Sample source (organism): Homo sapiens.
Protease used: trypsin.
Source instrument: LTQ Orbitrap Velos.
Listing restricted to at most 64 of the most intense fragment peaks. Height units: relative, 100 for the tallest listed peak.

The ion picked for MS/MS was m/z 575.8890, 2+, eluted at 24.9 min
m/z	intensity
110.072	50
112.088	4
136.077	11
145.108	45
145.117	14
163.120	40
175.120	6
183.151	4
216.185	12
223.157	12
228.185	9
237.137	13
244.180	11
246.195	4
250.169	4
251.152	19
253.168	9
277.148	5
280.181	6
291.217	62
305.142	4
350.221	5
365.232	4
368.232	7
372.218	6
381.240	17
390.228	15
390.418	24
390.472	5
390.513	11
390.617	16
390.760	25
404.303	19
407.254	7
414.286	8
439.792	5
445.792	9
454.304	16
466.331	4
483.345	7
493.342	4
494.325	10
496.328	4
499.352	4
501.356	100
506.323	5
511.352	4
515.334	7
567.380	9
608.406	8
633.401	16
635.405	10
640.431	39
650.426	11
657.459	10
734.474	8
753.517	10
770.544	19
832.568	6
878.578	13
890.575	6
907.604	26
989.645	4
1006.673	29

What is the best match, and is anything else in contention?
1. [iTRAQ4plex]-VHLRPLK[iTRAQ4plex] (confidence 99%)

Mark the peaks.
291.217 -> y1; 404.303 -> y2; 501.356 -> y3; 657.459 -> y4; 770.544 -> y5; 907.604 -> y6; 454.304 -> y6(2+); 244.180 -> b1; 381.240 -> b2; 494.325 -> b3; 650.426 -> b4; 483.345 -> y3-18; 640.431 -> y4-17; 753.517 -> y5-17; 890.575 -> y6-17; 445.792 -> y6-17(2+); 633.401 -> b4-17; 216.185 -> a1; 466.331 -> a3; 567.380 -> p-17(2+); 223.157 -> int(HL-28); 251.152 -> int(HL); 407.254 -> int(HLR); 110.072 -> imm H; 112.088 -> imm R-17; 145.108 -> cleaved tag

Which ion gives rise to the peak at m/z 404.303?
mz=404.303; ion=y2; description=the last 2 residues (LK), charge 1+

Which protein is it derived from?
Mitochondrial inner membrane m-AAA protease component AFG3L2 (AFG3L2, Q9Y4W6), residues 489 to 495.